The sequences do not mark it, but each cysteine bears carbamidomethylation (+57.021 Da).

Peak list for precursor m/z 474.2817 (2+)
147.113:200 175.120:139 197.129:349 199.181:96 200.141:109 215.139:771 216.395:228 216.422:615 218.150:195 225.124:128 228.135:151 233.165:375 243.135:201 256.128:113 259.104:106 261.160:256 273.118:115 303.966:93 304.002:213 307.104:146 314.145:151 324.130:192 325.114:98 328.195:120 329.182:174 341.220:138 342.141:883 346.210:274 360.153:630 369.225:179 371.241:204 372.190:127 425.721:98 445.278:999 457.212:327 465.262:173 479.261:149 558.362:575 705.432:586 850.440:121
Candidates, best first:
1. ELFIVQAK (99%)
Formula: C45H74N10O12; Monoisotopic mass: 946.5488 Da; Explained intensity: 41%; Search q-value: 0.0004; Protein match: G-rich RNA sequence-binding factor 1 (grsf1, F8W4V6); Location: 113-120; Organism: Danio rerio; Precursor neutral mass: 946.549 Da; Order not shown by the fragments: E1-L2
What each peak is: 147.113 -> y1, 200.141 -> y2-H2O, 215.139 -> a2, 218.150 -> y2, 225.124 -> b2-H2O, 243.135 -> b2, 329.182 -> y3-NH3, 341.220 -> IVQ internal, 346.210 -> y3, 372.190 -> b3-H2O, 445.278 -> y4, 558.362 -> y5, 705.432 -> y6

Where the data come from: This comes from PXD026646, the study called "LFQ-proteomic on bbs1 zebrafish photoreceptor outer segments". The sample originates from Danio rerio. The sample: material: photoreceptor outer segments (retina); genotype: bbs1 knockout; time: adult, 5 months; extract: sucrose gradient enriched outer segments. Proteins were digested with trypsin. Note that the data were acquired on Q Exactive HF with HCD fragmentation.